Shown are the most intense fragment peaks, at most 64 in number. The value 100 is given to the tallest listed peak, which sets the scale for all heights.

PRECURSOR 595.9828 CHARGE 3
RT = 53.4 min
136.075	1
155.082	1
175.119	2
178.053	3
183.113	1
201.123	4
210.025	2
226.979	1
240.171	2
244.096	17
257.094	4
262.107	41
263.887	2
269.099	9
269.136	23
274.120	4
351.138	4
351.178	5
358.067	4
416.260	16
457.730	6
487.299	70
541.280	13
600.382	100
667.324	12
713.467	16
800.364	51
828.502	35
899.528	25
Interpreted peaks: {"175.119": "y1 +R", "416.260": "y4 +VAA", "487.299": "y5 +A", "600.382": "y6 +I", "713.467": "y7 +I", "828.502": "y8 +D", "899.528": "y9 +A", "274.120": "b2 +LC(cam)", "541.280": "b5 +PGI", "155.082": "internal PG"}
Ranking: {"LC(cam)PGIVSC(cam)ADIIAVAAR": "99%"}
Modifications: carbamidomethylation on C2 and carbamidomethylation on C8
Calculated monoisotopic mass: 1784.9277 Da
Precursor error: -0.6 ppm
Bonds covered: 9 of 16
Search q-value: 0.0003
Precursor neutral mass: 1784.927 Da
Residues the ladder does not order: L1-C2, P3-I5, V6-C8, V14-A16

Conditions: The proteins underwent trypsin digestion. Spectra from Q Exactive.